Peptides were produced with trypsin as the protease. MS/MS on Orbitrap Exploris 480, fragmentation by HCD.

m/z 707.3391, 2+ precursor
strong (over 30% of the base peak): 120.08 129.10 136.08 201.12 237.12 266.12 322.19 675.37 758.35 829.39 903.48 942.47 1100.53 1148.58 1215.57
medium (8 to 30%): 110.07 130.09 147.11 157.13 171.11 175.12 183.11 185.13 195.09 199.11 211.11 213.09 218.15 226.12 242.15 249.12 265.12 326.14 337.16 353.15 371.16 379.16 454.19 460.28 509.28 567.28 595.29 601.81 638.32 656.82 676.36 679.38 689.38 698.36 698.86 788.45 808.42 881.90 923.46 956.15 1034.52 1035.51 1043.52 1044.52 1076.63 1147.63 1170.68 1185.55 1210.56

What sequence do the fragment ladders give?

The precursor ion (m/z 707.3391, charge 2+) has a neutral mass of 1412.664 Da.

y ions, from the C-terminus, starting at water plus a proton (19.018):
y1 175.12: +156.10 = R
y2 322.19: +147.07 = F
y 595.29: +273.10 = a gap that may be S + W (this step gives no order)
y 758.35: +163.06 = Y
y 829.39: +71.04 = A
y 942.47: +113.08 = L/I
y 1043.52: +101.05 = T
y 1100.53: +57.01 = G
y 1215.57: +115.04 = D
MH+ - last y ion: 198.10 = a gap that may be P + T (this step gives no order)

b ions, from the N-terminus, starting at a proton (1.007):
b2 199.11: +198.10 = a gap that may be P + T (this step gives no order)
b4 371.16: +172.05 = a gap that may be D + G (this step gives no order)

Combined: [198.10 Da]DGTLAY[273.10 Da]FR. These steps give only the mass of each gap. L is written for L/I.

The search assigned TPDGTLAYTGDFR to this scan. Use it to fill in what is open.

- TP: calculated 198.100, observed 198.10
- TGD: calculated 273.096, observed 273.10
The peptide's calculated mass is 1412.657 Da.

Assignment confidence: 0.99
Fragment matches: 120.08 [imm F], 136.08 [imm Y], 171.11 [a2], 175.12 [y1], 199.11 [b2], 322.19 [y2], 353.15 [b4-H2O], 371.16 [b4], 454.19 [b5-H2O], 567.28 [b6-H2O], 595.29 [y5], 638.32 [b7-H2O], 656.82 [y12^2], 758.35 [y6], 829.39 [y7], 942.47 [y8], 1043.52 [y9], 1100.53 [y10], 1215.57 [y11]
Likely co-fragmented peptide: TYNMDISQIEAK (2+, m/z 706.84): 147.11 [y1], 218.15 [y2], 265.12 [b2], 379.16 [b3], 460.28 [y4], 675.37 [y6], 903.48 [y8], 1034.52 [y9]